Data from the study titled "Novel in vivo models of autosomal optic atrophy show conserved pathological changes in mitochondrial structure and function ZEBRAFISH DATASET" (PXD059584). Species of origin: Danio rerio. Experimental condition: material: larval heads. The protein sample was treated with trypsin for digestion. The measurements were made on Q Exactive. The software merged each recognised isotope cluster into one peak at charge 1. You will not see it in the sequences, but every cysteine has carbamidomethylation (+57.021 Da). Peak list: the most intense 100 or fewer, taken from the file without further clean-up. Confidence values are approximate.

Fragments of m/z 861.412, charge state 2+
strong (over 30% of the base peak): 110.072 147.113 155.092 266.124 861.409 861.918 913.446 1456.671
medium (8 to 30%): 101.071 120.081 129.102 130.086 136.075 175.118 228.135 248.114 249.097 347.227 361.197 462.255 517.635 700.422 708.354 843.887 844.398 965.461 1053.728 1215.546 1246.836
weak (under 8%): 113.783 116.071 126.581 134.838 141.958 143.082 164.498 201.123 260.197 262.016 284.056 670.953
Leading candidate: HQLQSYTCEIDSLK - low, 50%; HQIQSYTCEIDSLK - low, 50%
Leucine and isoleucine cannot be told apart here.
Observed mass: 1720.809 Da
Matched peaks under the best match: immonium Q (101.07) | immonium H (110.07) | y1-18 (129.10) | y1-17 (130.09) | immonium Y (136.08) | y1 (147.11) | int. SL (201.12) | b2-18 (248.11) | b2-17 (249.10) | y2 (260.20) | b2 (266.12) | y3 (347.23) | b3-18 (361.20) | y4 (462.26) | parent^2 (861.41) | parent^2 iso1 (861.92) | y8 (965.46) | y10 (1215.55)